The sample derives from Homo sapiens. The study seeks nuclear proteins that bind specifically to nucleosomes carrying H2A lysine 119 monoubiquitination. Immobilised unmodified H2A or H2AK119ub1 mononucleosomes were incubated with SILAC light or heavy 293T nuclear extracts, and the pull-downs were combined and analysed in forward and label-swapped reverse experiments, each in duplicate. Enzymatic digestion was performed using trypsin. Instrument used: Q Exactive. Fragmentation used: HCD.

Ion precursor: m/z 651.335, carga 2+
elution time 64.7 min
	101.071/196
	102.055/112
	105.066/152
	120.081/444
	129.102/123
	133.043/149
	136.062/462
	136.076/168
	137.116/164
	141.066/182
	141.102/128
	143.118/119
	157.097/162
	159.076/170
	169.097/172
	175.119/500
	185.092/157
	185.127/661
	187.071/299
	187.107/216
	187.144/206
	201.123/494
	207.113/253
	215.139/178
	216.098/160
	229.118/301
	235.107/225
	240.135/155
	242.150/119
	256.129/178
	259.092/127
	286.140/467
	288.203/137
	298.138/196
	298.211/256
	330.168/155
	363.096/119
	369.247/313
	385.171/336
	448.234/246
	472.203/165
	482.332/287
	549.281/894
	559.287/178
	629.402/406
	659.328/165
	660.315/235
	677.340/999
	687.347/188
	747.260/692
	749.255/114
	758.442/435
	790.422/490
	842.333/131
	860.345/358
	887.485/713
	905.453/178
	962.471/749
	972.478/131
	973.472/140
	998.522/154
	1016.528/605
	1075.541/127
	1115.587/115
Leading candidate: ADVEEEFLALR[Label:13C(6)15N(4)] 0.99
Mods: a heavy SILAC label on R11
Bonds covered: 9 of 10
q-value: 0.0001
Protein match: Proliferation marker protein Ki-67 (MKI67, P46013)
Protein's organism: Homo sapiens
Measured neutral mass: 1300.655 Da
Fragment ions: {"immonium E": 102.055, "immonium F": 120.081, "a2": 159.076, "y1": 185.127, "b2": 187.071, "b3": 286.140, "y2": 298.211, "y3": 369.247, "y4": 482.332, "y5": 629.402, "y6": 758.442, "y7": 887.485, "y8-H2O": 998.522, "y8": 1016.528, "y9": 1115.587}